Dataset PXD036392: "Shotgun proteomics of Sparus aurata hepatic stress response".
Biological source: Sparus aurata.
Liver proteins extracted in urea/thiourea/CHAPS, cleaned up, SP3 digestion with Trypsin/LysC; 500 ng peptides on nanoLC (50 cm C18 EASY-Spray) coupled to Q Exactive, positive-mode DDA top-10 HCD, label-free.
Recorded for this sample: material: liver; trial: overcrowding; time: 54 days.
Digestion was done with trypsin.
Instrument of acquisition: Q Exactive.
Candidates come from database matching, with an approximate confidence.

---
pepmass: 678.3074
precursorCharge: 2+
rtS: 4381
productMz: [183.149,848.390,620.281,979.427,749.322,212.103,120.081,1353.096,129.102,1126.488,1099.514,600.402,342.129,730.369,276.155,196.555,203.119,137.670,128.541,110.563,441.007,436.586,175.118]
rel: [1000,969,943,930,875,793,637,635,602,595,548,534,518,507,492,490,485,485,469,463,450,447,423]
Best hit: ASAFMVEGC[Carbamidomethyl]IDR (confident, 99%)
Modifications: carbamidomethylation on C9; Formula: C56H90N16O19S2; Theoretical neutral mass: 1354.6010 Da; Explained intensity: 43%; Bond coverage: 6 of 11; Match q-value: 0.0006; Taxon: Sparus aurata; Observed mass: 1354.600 Da
Assignments:
ion	m/z
y7	848.390
y5	620.281
y8	979.427
y6	749.322
b3-H2O	212.103
F immonium	120.081
y9	1126.488
y1	175.118